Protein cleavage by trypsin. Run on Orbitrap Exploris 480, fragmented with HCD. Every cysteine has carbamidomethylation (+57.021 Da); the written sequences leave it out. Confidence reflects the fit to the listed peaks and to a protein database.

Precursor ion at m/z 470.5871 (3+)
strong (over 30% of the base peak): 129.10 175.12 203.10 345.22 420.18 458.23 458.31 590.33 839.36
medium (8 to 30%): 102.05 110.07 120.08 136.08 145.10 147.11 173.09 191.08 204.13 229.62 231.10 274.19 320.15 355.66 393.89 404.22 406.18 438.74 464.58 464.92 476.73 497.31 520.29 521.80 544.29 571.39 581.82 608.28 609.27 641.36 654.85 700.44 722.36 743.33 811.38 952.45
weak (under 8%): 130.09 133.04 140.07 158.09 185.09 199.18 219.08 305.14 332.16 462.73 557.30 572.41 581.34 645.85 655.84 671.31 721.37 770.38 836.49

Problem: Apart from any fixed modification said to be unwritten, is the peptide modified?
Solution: Modifications to report: none.

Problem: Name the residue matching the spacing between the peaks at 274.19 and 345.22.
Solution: Here the gap is 71.03, a match for alanine (A) with its residue mass of 71.04.

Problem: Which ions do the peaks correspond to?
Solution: {"y1 +R": 175.12, "y2 +V": 274.19, "y3 +A": 345.22, "y4 +I": 458.31, "y5 +I": 571.39, "y9²⁺": 521.80, "y10²⁺ +H": 590.33, "y10³⁺": 393.89, "y11²⁺ +E": 654.85, "b2 +TE": 231.10, "b5²⁺ +HRD": 320.15, "b6²⁺ +A": 355.66, "b7 +E": 839.36, "b7²⁺": 420.18, "b8 +I": 952.45, "b8²⁺": 476.73, "y1-NH3": 158.09, "y10-NH3²⁺": 581.82, "y11-H2O²⁺": 645.85, "a2": 203.10, "prec-H2O³⁺": 464.58, "immonium E": 102.05, "immonium H": 110.07}

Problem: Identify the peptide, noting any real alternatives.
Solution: TEHRDAEIIAVR (0.99)